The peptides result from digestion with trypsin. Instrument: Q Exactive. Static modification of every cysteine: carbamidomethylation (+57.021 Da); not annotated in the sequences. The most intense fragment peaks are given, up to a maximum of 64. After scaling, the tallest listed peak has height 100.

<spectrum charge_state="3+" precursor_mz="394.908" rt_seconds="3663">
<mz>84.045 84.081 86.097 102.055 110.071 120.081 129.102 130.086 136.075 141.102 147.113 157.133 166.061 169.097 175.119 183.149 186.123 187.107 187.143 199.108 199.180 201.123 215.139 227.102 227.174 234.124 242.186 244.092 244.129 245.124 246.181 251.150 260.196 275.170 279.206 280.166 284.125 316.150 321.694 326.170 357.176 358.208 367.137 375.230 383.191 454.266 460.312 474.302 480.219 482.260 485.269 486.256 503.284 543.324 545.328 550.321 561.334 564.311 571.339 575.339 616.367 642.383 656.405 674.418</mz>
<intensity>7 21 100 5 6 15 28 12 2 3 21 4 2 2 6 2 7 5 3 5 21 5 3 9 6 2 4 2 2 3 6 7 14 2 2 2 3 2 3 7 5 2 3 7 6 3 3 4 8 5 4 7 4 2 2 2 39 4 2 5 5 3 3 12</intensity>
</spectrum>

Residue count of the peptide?
Its length is 10 residues.

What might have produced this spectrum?
LKPEVLQDLK, near certain

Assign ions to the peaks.
147.113 y1 | 260.196 y2 | 503.284 y4 | 616.367 y5 | 242.186 b2 | 129.102 y1-H2O | 130.086 y1-NH3 | 485.269 y4-H2O | 486.256 y4-NH3 | 550.321 b5-NH3 | 275.170 b5-H2O(2+) | 326.170 PEV internal | 357.176 LQD internal | 454.266 KPEV internal | 84.045 imm E-H2O | 84.081 imm K-NH3 | 86.097 imm L/I | 102.055 imm E

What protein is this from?
EF-hand domain-containing protein (MEDL_42348, A0A8S3T748), residues 8 to 17; the same sequence is also encoded elsewhere (other genes: 1).